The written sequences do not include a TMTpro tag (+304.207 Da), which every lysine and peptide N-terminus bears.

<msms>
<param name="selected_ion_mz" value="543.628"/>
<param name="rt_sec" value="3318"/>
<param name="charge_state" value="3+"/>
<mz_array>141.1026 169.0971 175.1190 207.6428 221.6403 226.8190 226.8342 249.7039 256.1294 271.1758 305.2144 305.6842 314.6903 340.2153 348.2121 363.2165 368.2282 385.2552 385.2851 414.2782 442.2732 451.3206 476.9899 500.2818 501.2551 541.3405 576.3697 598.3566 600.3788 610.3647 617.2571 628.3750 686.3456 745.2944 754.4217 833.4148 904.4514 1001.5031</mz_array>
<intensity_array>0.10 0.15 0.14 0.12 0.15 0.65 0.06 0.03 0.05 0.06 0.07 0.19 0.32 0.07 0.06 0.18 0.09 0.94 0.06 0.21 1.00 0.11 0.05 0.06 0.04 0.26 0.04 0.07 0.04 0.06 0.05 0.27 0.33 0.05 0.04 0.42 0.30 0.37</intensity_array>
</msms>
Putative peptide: HVSPAFGEDPLR
Certainty: almost certain
Also possible: -
PTMs: only the fixed ones; Calculated monoisotopic mass: 1627.8643 Da; Intensity explained: 81%; Bonds covered: 9 of 11; Neutral mass: 1627.862 Da
Fragment assignments: PA-CO internal (141.1026) | PA internal (169.0971) | y1 (175.1190) | b1^2 (221.6403) | SPA internal (256.1294) | b2^2 (271.1758) | intact tag (305.2144) | b3-H2O^2 (305.6842) | b3^2 (314.6903) | b4^2 (363.2165) | y3-NH3 (368.2282) | y3 (385.2552) | a1 (414.2782) | b1 (442.2732) | y4 (500.2818) | y9^2 (501.2551) | b2 (541.3405) | a3 (600.3788) | b3-H2O (610.3647) | PAFGED internal (617.2571) | b3 (628.3750) | y6 (686.3456) | y7 (833.4148) | y8 (904.4514) | y9 (1001.5031)

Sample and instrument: Protease used: trypsin. The data come from Orbitrap Fusion Lumos.